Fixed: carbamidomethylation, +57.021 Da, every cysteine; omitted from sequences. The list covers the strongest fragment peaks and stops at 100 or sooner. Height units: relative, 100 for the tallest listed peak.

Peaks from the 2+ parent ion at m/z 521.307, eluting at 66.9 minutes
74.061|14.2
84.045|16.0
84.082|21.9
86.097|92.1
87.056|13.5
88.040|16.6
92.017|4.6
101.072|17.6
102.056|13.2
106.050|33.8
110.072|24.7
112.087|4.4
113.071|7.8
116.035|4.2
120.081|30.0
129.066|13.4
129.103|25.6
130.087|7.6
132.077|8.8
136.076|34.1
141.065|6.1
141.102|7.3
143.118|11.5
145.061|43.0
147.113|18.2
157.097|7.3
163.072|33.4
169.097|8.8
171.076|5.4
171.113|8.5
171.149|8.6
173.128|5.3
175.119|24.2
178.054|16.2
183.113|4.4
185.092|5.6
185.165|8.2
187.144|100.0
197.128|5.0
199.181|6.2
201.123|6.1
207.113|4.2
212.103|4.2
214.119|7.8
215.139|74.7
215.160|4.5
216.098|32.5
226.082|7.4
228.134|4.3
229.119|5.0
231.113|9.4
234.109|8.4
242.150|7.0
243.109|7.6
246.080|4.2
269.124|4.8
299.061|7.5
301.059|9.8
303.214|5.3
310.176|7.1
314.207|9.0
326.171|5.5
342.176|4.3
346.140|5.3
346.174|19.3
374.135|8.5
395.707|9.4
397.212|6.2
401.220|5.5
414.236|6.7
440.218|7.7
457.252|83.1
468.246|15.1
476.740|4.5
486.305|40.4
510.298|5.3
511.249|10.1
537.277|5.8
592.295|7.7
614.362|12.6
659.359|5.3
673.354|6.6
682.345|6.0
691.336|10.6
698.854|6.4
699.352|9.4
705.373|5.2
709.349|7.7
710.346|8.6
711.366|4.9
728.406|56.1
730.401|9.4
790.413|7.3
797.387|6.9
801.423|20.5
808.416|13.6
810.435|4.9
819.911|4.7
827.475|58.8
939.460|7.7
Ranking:
1. TLVNQPLTR - 99%
Mods: none
Elemental formula: C45H80N14O14
Share of listed intensity explained: 37%
Cleavages seen: 5 of 8
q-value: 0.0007
Peaks accounted for:
187.144: a2
86.097: Imm-L/I
215.139: b2
827.475: y7
728.406: y6
486.305: y4
175.119: y1
101.072: Imm-Q
84.045: Imm-Q-NH3
74.061: a1
87.056: Imm-N
614.362: y5
314.207: b3
414.236: y7^2+
197.128: b2-H2O
112.087: Imm-R-NH3
342.176: int. VNQ

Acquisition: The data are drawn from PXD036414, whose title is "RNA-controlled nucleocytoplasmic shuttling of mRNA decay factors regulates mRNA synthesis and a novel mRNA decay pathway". Source species: Saccharomyces cerevisiae. Conditions of this sample: treatment: anti-FLAG pull-down (bait Xrn1-FLAG); extract: SDS-PAGE in-gel tryptic digest. For digestion, trypsin was used. MS instrument: Q Exactive | fragmentation: HCD.